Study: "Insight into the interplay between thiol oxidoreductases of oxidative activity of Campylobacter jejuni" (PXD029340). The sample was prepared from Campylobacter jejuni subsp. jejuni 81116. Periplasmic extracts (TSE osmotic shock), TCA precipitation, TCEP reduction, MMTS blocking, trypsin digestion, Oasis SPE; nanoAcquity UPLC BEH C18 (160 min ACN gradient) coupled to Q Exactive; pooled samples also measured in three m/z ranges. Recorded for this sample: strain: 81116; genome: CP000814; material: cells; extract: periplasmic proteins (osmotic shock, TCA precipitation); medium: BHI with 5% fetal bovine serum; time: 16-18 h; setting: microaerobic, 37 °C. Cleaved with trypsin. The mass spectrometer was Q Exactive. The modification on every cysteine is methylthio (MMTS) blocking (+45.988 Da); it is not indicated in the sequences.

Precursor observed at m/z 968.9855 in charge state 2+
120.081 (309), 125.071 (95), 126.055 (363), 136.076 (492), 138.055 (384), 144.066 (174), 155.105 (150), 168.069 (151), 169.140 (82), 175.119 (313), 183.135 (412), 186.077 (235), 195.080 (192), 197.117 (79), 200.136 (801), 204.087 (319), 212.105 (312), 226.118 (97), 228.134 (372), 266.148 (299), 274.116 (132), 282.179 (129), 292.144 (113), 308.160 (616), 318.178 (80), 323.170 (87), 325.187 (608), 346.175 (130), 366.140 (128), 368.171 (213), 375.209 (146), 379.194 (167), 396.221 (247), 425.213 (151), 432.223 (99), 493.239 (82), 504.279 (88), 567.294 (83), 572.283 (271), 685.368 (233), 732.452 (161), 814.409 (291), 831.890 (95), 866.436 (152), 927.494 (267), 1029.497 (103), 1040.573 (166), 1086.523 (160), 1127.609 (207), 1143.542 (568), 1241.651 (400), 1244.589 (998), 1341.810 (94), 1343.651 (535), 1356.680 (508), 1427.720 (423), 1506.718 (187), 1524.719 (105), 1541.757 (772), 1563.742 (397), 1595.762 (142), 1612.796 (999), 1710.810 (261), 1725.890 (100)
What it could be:
1. NPIANADNSLIEIFSYR - fairly high, 90%
Mods: none | Formula: C86H133N23O28 | Calculated mass: 1935.9690 Da | Matched intensity: 47% | Bond coverage: 14 of 16 | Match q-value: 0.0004 | Precursor neutral mass: 1935.956 Da | Residues the ladder does not order: N1-P2, S15-Y16
Explained peaks: 175.119 y1+, 425.213 y3+, 572.283 y4+, 685.368 y5+, 814.409 y6+, 927.494 y7+, 1040.573 y8+, 1127.609 y9+, 1241.651 y10+, 1356.680 y11+, 1427.720 y12+, 1541.757 y13+, 1612.796 y14+, 1725.890 y15+, 212.105 b2+, 325.187 b3+, 396.221 b4+, 1524.719 y13-NH3+, 1595.762 y14-NH3+, 308.160 b3-NH3+, 379.194 b4-NH3+, 493.239 b5-NH3+, 282.179 internal PIA, 120.081 Imm-F, 136.076 Imm-Y
Likely co-fragmented peptide: NIFGYVTGGYTFNETVR, 2+, precursor 969.47. Ions: 228.134 b2+, 432.223 b4+, 504.279 y4+, 866.436 y7+, 1029.497 y8+, 1086.523 y9+, 1143.542 y10+, 1244.589 y11+, 1343.651 y12+, 1506.718 y13+, 1563.742 y14+, 1710.810 y15+